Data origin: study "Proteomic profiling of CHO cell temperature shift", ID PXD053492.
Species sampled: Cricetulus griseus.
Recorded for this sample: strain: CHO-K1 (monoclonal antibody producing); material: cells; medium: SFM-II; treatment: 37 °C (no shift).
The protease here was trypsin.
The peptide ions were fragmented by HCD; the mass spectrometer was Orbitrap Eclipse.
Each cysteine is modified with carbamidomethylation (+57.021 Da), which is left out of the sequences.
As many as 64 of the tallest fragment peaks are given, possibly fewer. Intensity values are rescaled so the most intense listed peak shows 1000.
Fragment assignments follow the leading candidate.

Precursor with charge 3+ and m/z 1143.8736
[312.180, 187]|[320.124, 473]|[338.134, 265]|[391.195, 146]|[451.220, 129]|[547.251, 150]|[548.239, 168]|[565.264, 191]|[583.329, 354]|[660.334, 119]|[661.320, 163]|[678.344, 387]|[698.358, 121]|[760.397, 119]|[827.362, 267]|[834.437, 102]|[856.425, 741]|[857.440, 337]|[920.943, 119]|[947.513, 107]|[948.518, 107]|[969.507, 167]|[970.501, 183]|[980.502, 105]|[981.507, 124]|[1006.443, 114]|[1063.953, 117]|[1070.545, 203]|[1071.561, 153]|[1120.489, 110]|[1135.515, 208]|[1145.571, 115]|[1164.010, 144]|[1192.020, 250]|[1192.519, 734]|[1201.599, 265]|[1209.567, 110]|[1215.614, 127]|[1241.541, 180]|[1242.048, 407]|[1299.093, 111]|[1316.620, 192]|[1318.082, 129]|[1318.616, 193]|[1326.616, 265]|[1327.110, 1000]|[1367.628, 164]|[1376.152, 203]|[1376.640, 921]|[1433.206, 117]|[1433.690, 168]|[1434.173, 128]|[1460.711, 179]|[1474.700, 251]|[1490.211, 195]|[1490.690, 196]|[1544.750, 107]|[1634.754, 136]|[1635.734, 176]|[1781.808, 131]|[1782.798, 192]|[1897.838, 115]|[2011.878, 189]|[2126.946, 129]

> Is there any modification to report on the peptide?
Yes, it bears deamidation on N15.

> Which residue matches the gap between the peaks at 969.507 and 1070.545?
The match is threonine (T): gap 101.038, residue mass 101.048.

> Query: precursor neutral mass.
3428.599 Da = 3 × (m/z − 1.00728).

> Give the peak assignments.
- y2, 312.180
- y5, 583.329
- y6, 698.358
- y8, 856.425
- y9, 969.507
- y10, 1070.545
- y11, 1201.599
- y12, 1316.620
- y14, 1474.700
- y15, 1634.754
- y16, 1781.808
- y18, 2011.878
- y18++, 1006.443
- y19++, 1063.953
- y20++, 1120.489
- y21++, 1164.010
- y22++, 1192.519
- y23++, 1242.048
- y25++, 1327.110
- y26++, 1376.640
- y28++, 1490.211
- b3, 338.134
- b4, 451.220
- b5, 565.264
- b6, 678.344
- b8, 834.437
- b9, 947.513
- y7-H2O++, 391.195
- y25-H2O++, 1318.082
- y26-H2O++, 1367.628
- b3-H2O, 320.124
- b5-H2O, 547.251
- b5-NH3, 548.239
- b6-H2O, 660.334
- b6-NH3, 661.320
- b7-NH3, 760.397
- b9 iso1, 948.518
- y16 iso1, 1782.798

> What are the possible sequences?
* SSYLNIVGLVGSIDN(+0.98)DFCGTDMTIGTDSALHR | 0.90